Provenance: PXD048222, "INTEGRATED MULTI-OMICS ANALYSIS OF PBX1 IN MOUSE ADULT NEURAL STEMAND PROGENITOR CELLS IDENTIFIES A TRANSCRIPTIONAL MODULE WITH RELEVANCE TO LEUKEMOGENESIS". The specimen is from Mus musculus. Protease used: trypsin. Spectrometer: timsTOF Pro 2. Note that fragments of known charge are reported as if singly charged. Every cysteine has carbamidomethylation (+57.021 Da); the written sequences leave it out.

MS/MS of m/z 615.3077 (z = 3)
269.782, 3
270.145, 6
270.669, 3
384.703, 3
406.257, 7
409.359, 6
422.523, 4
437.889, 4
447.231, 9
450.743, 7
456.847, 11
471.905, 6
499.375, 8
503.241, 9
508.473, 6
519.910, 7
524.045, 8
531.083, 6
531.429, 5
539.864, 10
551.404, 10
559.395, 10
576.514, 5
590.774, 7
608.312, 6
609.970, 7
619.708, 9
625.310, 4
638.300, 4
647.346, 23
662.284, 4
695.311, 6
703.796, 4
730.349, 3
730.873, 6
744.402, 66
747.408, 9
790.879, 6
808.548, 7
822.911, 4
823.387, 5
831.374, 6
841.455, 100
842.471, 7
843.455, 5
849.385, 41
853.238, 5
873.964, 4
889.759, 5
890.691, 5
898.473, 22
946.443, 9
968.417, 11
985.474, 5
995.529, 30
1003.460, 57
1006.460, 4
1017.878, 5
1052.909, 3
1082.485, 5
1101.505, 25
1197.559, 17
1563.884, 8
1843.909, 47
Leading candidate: GPLSHNQDPGPPPEVFR
Certainty: 90%
Mods: none; Elemental formula: C82H122N24O25; Precursor mass error: -0.0 ppm; Explained intensity: 57%; Bond coverage: 5 of 16; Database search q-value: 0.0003; Taxon: Mus musculus; Residues the ladder does not order: G1-D8, P13-R17
Peak annotations:
647.346: y5
744.402: y6
841.455: y7
898.473: y8
995.529: y9
849.385: b8
946.443: b9
1003.460: b10
1197.559: b12
831.374: b8-H2O
1082.485: b11-H2O
590.774: b12-NH3^2
1843.909: precursor